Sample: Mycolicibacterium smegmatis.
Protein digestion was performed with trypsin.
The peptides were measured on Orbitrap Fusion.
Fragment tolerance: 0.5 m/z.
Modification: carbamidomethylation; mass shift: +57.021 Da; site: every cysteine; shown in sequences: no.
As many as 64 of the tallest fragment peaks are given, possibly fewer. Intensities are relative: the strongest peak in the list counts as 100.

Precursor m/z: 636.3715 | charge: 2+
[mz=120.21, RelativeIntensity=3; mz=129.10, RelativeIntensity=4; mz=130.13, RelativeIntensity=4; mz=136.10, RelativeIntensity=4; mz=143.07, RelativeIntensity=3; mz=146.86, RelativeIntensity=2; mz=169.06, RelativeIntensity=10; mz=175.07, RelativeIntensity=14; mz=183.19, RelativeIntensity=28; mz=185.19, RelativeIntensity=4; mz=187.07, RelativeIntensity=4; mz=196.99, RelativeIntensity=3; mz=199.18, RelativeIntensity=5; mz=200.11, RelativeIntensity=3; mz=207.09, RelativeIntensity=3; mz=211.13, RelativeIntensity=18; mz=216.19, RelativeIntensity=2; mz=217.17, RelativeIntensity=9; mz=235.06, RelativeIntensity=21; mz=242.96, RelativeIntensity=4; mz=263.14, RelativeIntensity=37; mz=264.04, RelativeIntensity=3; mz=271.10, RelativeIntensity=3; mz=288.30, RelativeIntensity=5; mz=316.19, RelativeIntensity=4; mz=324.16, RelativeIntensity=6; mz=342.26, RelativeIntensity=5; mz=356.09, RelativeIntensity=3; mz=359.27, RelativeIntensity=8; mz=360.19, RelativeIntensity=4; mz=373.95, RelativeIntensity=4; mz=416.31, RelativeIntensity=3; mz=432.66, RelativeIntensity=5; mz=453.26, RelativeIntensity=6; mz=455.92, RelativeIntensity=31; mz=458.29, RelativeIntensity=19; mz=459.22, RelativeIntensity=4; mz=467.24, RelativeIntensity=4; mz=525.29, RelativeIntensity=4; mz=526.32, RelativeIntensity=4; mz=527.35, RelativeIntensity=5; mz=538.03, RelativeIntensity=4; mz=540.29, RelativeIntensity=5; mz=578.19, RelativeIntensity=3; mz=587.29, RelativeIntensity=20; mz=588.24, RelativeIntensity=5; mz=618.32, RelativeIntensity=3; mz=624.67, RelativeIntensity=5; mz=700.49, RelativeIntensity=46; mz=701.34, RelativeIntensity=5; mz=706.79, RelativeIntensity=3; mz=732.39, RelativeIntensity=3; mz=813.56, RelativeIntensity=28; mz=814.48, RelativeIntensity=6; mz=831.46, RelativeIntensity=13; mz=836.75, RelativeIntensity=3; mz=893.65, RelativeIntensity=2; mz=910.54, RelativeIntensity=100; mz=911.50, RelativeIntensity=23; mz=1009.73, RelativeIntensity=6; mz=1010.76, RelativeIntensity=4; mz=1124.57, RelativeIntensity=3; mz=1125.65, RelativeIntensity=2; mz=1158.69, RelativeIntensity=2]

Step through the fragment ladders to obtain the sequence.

The precursor at m/z 636.3715 with charge 2+ has a neutral mass of 1270.728 Da.

The y-ion series, read from the C-terminus, with a start of 19.018 (water plus a proton):
y1 175.07: +156.05 = R
y2 288.30: +113.23 = L/I
y3 359.27: +70.97 = A
y4 458.29: +99.02 = V
y5 587.29: +129.00 = E
y6 700.49: +113.20 = L/I
y7 813.56: +113.07 = L/I
y8 910.54: +96.98 = P
y9 1009.73: +99.19 = V
Interval from the last y ion to the full peptide (MH+): 262.01 = a gap that could be D + F, or D + M(+15.99), or M + M, or V + Y

b-ion series, N-terminus onward, starting at 1.007 (a proton):
b2 263.14: +262.13 = a gap that could be D + F, or D + M(+15.99), or M + M, or V + Y
b4 459.22: +196.08 = a gap that could be P + V
b? 814.48: +355.26 = residues left unassigned

Partial sequence: (262.13 Da)VPLLEVALR. Each L may be isoleucine.

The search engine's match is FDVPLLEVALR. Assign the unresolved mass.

262.13: FD, 262.095 by calculation
The whole peptide comes to 1270.729 Da, against 1270.728 measured.

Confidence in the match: high
Identified fragments:
910.54 y8
700.49 y6
263.14 b2
455.92 y8 2+
813.56 y7
911.50 y8 iso1
235.06 a2
587.29 y5
458.29 y4
175.07 y1
359.27 y3
1009.73 y9
814.48 b7
588.24 y5 iso1
701.34 y6 iso1
288.30 y2
1010.76 y9 iso1
459.22 b4
893.65 y8-NH3